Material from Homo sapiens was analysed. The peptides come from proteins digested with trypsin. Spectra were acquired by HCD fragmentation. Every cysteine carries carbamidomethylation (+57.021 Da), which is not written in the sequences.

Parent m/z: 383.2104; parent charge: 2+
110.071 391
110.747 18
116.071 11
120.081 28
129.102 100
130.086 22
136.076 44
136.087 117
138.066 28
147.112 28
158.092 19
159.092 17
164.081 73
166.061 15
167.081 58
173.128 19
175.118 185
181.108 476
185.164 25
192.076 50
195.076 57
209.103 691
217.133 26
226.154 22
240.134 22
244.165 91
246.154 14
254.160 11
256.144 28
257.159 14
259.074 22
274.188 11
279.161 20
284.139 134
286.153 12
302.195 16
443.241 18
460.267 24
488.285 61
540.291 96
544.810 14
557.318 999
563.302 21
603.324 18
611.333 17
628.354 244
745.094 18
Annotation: 175.118: y1 | 274.188: y2 | 460.267: y3 | 557.318: y4 | 279.161: y4^2 | 628.354: y5 | 209.103: b2 | 158.092: y1-17 | 257.159: y2-17 | 443.241: y3-17 | 540.291: y4-17 | 611.333: y5-17 | 181.108: a2 | 256.144: int(PW-28) | 284.139: int(PW) | 286.153: int(WV) | 110.071: imm H | 159.092: imm W
Ranking:
* HAPWVR (prob. 99%)
PTMs: none | Molecular formula: C36H52N12O7 | Monoisotopic mass: 764.4082 Da | Precursor error: -2.5 ppm